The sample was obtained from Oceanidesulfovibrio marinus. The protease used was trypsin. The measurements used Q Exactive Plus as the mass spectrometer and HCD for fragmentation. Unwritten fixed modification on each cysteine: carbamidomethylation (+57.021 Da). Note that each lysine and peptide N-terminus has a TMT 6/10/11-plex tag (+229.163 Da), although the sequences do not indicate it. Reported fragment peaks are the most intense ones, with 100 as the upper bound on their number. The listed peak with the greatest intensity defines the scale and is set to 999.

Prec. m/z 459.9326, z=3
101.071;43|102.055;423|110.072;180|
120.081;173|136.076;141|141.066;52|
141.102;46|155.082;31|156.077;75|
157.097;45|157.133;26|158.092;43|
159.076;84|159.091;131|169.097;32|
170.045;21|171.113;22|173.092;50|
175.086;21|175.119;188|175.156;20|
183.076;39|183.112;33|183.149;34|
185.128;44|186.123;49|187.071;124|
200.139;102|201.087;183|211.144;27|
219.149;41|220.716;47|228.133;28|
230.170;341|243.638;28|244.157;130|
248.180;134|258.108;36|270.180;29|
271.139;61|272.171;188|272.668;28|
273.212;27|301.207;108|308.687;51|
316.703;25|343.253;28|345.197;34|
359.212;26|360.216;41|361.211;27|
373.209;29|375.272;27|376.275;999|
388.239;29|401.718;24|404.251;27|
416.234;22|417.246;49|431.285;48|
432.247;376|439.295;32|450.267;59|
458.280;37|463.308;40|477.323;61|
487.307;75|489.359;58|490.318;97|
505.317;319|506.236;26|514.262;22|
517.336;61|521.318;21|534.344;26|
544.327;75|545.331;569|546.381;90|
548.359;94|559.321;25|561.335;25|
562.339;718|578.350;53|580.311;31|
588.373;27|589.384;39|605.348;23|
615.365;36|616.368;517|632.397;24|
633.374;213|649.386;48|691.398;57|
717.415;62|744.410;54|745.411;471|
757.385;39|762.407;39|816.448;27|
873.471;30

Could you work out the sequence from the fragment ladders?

A precursor at m/z 459.9326 with charge 3+ means a neutral mass of 1376.776 Da.

y fragments, read from the C-terminus, starting with one water and one proton (19.018):
y1 376.275: +357.257 = K(+229.16)
y2 505.317: +129.042 = E
y3 562.339: +57.022 = G
y4 633.374: +71.035 = A
From the last y ion to the intact peptide (MH+): 744.41 = an unresolved gap

Series: b; read from: N-terminus; start: a proton (1.007):
b1 301.207: +300.200 = A with the terminal +229.16
b2 432.247: +131.040 = M
b3 545.331: +113.084 = L/I
b4 616.368: +71.037 = A
b5 745.411: +129.043 = E
b6 816.448: +71.037 = A
b7 873.471: +57.023 = G
Remaining mass between the last b ion and MH+ - H2O: 486.30 = a gap that fits E + K(+229.16) (order open)

Calculated mass 1376.774 Da; matched peptide AMIAEAGEK. Telling L from I takes more than these masses.

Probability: 99%
Fragment assignments: imm E 102.055, int(IA-CO) 157.133, int(GE-CO) 159.076, int(AE-CO) 173.092, int(AE-H2O) 183.076, int(IA) 185.128, int(GE) 187.071, int(AE) 201.087, intact tag 230.170, y2-H2O++ 244.157, int(EAG) 258.108, y3-H2O++ 272.668, a1 273.212, b1 301.207, y1 376.275, a2 404.251, b2 432.247, y2-H2O 487.307, y2 505.317, a3 517.336, y3-H2O 544.327, b3 545.331, y3 562.339, a4 588.373, y4-H2O 615.365, b4 616.368, y4 633.374, a5 717.415, y5-H2O 744.410, b5 745.411, b6 816.448, b7 873.471